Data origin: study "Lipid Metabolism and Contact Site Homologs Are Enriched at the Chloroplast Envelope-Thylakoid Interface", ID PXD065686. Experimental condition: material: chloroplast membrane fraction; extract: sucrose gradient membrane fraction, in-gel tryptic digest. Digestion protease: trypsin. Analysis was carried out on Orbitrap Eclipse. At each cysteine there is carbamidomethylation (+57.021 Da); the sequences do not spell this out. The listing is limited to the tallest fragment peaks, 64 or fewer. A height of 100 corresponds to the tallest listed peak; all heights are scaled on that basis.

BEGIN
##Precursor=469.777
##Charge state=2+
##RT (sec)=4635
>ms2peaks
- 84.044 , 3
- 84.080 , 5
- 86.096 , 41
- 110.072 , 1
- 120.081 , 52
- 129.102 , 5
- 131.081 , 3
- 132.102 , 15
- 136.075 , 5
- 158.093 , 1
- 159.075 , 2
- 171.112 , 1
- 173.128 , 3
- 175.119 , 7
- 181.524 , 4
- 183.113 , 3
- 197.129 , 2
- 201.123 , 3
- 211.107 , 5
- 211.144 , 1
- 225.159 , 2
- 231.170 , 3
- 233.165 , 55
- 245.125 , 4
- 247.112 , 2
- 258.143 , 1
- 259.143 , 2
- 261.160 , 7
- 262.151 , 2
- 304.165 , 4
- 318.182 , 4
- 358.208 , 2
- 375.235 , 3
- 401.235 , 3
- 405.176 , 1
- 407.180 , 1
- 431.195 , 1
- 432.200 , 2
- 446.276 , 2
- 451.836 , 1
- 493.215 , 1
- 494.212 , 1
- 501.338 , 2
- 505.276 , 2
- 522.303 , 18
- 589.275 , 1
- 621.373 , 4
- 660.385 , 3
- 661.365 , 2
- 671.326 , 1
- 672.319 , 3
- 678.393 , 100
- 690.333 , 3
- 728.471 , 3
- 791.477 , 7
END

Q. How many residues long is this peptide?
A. It has 8 residues.

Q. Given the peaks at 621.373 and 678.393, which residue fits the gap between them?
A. The two peaks differ by 57.020; this matches glycine (G), residue mass 57.021.

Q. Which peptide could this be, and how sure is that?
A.
#1 FIGVFLSR 99%

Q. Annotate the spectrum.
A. immonium L/I (86.096) | immonium F (120.081) | y1-NH3 (158.093) | int(IG) (171.112) | int(LS-CO) (173.128) | y1 (175.119) | int(LS-H2O) (183.113) | int(LS) (201.123) | a2 (233.165) | y2-NH3 (245.125) | b2 (261.160) | y2 (262.151) | int(GVF) (304.165) | b3 (318.182) | y3-NH3 (358.208) | y3 (375.235) | y4-NH3 (505.276) | y4 (522.303) | y5 (621.373) | y6-H2O (660.385) | y6-NH3 (661.365) | y6 (678.393) | y7 (791.477)

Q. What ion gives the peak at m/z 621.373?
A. m/z 621.373 represents y5, namely the last 5 residues (VFLSR), charge 1+.

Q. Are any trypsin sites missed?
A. Zero.

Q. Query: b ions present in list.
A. b2 and b3.